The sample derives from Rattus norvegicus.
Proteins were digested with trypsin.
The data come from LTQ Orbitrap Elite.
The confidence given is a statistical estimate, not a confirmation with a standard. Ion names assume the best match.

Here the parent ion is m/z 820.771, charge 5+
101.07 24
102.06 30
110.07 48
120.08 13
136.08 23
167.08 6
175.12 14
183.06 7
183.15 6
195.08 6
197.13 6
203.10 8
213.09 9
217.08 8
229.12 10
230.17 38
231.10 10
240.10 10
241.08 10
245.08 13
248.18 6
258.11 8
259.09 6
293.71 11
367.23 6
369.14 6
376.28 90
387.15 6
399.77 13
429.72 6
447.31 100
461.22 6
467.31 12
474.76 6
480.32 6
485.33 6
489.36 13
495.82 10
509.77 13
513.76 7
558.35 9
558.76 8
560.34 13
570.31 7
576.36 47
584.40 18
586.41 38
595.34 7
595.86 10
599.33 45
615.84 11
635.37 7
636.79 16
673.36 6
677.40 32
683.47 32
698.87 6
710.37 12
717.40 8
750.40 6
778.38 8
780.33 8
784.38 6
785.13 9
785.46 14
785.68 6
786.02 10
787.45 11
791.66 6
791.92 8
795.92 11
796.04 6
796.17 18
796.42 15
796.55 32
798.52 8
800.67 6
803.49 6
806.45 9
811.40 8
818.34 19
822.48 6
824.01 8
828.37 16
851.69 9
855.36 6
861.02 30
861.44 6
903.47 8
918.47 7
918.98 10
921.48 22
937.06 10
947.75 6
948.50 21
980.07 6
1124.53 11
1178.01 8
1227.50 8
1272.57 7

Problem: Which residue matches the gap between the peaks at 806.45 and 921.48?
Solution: Gap of 115.03 observed, consistent with residue mass 115.03 for aspartate (D).

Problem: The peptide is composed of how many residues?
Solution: Its length is 30 residues.

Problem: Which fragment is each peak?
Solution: 101.07 imm(Q), 102.06 imm(E), 110.07 imm(H), 120.08 imm(F), 230.17 whole tag, 367.23 b1+, 369.14 EEQ-H2O internal, 376.28 y1+, 387.15 EEQ internal, 447.31 y2+, 480.32 b2+, 513.76 b7++, 558.35 y3-H2O+, 576.36 y3+, 595.34 b3+, 636.79 b9++, 677.40 y4+, 710.37 b4+, 806.45 y5+, 818.34 b18+++, 861.02 b19+++, 903.47 y6-H2O+, 921.48 y6+, 937.06 b21+++, 980.07 b22+++, 1178.01 b18-H3PO4++, 1272.57 b9+

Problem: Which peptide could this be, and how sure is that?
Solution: (tmt)-HIDDTSQMDLFHRDS(ph)DDDQVEEQLDETEAK(tmt) [confident, 98%]

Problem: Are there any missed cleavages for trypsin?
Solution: Missed after R13; count 1.

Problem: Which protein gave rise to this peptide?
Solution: Claspin (Clspn, D3ZHC3), residues 1119 to 1148.

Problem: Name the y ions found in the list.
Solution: y1, y2, y3, y4, y5 and y6.

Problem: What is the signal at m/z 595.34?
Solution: Peak m/z 595.34 -> b3+: the first 3 residues (HID), charge 1+.